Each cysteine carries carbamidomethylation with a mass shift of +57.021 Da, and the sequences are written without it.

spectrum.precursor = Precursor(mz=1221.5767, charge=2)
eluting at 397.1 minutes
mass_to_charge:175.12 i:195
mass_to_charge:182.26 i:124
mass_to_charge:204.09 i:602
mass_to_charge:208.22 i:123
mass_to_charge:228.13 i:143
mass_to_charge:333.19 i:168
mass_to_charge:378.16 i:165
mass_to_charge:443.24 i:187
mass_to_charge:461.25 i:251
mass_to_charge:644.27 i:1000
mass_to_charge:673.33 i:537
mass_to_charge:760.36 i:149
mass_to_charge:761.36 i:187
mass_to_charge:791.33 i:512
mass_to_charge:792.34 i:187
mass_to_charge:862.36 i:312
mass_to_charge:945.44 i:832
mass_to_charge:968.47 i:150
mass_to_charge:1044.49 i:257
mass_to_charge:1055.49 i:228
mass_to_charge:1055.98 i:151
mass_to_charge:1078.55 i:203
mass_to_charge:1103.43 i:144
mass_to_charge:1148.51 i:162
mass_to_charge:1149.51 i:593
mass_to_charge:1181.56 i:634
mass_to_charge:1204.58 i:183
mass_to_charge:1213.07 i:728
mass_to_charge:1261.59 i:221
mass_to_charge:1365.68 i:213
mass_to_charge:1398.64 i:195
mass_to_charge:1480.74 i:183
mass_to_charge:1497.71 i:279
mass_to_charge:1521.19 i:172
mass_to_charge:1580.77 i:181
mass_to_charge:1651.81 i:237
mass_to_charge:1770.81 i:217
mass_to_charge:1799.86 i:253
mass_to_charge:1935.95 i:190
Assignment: [Acetyl]-STFEHFATNAIHVGQSPDQWK
Confidence in the match: firm, 99%
Next best: none found
Calculated monoisotopic mass: 2441.1400 Da | Error: -0.5 ppm | Share of listed intensity explained: 68% | Precursor neutral mass: 2441.139 Da | Residues whose order the peaks leave open: S1-F3, T8-N9, G14-Q15, P17-D18, W20-K21
Explained peaks: 333.19: y2; 461.25: y3; 673.33: y5; 760.36: y6; 945.44: y8; 1044.49: y9; 1181.56: y10; 1365.68: y12; 1580.77: y14; 1651.81: y15; 1935.95: y17; 968.47: y17++; 378.16: b3; 644.27: b5; 791.33: b6; 862.36: b7; 1148.51: b10; 1261.59: b11; 1398.64: b12; 1497.71: b13; 1055.49: b19++; 443.24: y3-H2O; 1213.07: parent-NH3++

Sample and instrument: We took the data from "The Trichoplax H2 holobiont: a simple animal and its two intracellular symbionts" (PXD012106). Organism of origin: Trichoplax sp. H2. Conditions of this sample: material: whole animals. The proteins were cleaved with trypsin. Spectra were recorded on Q Exactive using HCD fragmentation.